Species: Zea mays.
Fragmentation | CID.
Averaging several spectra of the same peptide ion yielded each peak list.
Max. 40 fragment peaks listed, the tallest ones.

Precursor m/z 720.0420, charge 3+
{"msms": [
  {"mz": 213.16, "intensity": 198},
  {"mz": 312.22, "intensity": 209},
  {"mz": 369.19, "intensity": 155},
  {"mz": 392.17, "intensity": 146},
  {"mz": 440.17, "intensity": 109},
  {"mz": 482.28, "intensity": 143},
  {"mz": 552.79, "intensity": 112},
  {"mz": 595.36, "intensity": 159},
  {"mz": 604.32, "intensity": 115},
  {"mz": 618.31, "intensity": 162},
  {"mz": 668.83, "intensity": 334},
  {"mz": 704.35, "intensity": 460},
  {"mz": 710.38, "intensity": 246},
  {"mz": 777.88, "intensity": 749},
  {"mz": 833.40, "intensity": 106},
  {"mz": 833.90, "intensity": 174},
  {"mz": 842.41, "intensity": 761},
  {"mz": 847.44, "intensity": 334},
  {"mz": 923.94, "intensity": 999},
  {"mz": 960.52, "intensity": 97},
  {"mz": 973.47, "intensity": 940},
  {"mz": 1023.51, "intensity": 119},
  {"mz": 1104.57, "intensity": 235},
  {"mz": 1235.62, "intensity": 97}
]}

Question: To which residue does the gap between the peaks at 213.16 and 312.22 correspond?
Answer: Here the gap is 99.06, a match for valine (V) with its residue mass of 99.07.

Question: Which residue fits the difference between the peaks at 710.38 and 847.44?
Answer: For a gap of 137.06, the match is histidine (H), with residue mass 137.06.

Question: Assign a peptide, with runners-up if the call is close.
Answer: LVVYEFATMGSLHDILHGR (confidence 0.99)

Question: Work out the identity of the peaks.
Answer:
* 923.94 = y16 2+
* 973.47 = y17 2+
* 842.41 = y15 2+
* 777.88 = y14 2+
* 704.35 = y13 2+
* 847.44 = y7
* 668.83 = y12 2+
* 710.38 = y6
* 1104.57 = y10
* 312.22 = b3
* 213.16 = b2
* 833.90 = y15-H2O 2+ iso1
* 618.31 = y11 2+
* 595.36 = y5
* 369.19 = y3
* 392.17 = internal VYE
* 482.28 = y4
* 604.32 = b5
* 552.79 = y10 2+
* 440.17 = internal YEF
* 833.40 = y15-H2O 2+
* 1235.62 = y11
* 960.52 = y8

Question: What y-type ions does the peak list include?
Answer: y3, y4, y5, y6, y7, y8, y10, y11, y12, y13, y14, y15, y16 and y17.

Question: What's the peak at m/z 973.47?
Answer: Assignment for m/z 973.47: y17 2+, i.e. the last 17 residues (VYEFATMGSLHDILHGR), charge 2+.

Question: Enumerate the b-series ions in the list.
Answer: b2, b3 and b5.